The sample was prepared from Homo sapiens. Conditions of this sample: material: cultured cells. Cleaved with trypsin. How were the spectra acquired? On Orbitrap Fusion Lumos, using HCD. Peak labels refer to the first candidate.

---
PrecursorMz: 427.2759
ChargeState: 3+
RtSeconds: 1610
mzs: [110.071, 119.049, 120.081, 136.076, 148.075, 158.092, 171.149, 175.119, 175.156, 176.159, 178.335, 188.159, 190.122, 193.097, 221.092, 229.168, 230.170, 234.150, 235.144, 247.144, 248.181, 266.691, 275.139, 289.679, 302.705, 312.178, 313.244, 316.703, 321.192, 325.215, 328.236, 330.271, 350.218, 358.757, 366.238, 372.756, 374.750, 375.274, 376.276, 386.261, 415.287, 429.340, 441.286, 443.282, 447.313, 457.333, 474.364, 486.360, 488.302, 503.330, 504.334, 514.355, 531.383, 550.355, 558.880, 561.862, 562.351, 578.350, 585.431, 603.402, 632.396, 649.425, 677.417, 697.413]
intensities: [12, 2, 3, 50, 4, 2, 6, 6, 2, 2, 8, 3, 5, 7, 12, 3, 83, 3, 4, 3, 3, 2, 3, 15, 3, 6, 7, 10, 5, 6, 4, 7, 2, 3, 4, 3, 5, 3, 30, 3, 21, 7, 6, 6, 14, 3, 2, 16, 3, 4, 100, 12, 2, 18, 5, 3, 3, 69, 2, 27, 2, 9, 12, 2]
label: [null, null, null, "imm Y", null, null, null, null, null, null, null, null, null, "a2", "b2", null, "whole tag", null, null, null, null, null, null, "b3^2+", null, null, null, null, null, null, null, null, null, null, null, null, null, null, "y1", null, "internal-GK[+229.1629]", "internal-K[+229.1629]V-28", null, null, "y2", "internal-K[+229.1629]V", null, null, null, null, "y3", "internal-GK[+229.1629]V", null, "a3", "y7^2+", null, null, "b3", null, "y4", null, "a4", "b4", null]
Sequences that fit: {"YGK[+229.1629]VVGAK[+229.1629]": "99%"}
Modified residues: a TMT 6/10/11-plex tag on K3 and a TMT 6/10/11-plex tag on K8 | Chemical formula: C54[13C]8H104N12[15N]2O14 | Theoretical neutral mass: 1278.8066 Da | Share of listed intensity explained: 71% | Backbone bonds with an ion: 7 of 7 | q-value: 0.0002